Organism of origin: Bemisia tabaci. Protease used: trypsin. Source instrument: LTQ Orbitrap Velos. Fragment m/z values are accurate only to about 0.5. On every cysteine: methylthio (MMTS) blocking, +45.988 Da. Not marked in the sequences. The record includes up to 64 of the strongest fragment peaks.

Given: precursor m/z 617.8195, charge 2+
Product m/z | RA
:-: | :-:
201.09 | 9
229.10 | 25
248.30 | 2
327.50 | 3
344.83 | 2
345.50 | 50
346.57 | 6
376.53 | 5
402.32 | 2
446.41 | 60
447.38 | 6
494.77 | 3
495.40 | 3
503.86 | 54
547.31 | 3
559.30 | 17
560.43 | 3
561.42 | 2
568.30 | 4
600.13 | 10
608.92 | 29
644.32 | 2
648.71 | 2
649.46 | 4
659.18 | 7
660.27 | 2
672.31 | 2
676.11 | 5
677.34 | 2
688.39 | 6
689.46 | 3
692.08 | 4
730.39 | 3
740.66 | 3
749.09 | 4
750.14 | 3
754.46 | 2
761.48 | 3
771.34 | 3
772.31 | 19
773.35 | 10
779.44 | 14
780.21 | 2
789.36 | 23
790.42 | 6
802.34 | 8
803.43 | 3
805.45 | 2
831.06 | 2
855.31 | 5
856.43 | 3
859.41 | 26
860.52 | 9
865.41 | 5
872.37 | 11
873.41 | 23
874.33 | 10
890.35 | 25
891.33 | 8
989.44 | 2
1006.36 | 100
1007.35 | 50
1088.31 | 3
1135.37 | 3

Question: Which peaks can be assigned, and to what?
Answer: y4 = 446.41, y5 +L = 559.30, y6 +E = 688.39, y6(2+) = 344.83, y7 +N = 802.34, y8 +G = 859.41, y9 +F = 1006.36, y9(2+) = 503.86, y10(2+) +E = 568.30, b2 +VE = 229.10, b5 +FGN = 547.31, b6 +E = 676.11, b7 +L = 789.36, b8 +T = 890.35, y9-NH3 = 989.44, b6-NH3 = 659.18, b7-H2O = 771.34, b7-NH3 = 772.31, b8-H2O = 872.37, b8-NH3 = 873.41, a2 = 201.09, precursor-H2O(2+) = 608.92, y4+i = 447.38, y5+i = 560.43, b6-NH3+i = 660.27, y6+i = 689.46, b7-NH3+i = 773.35, b7+i = 790.42, y7+i = 803.43, y8+i = 860.52, b8-NH3+i = 874.33, b8+i = 891.33, y9+i = 1007.35

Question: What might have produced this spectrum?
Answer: VEFGNELTPTK (prob. 99%)

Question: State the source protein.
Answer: Phosphatidylethanolamine-binding protein (BEMITA_LOCUS7876, A0A9P0AEF5), residues 78 to 88; number of other genes with the same peptide: 1.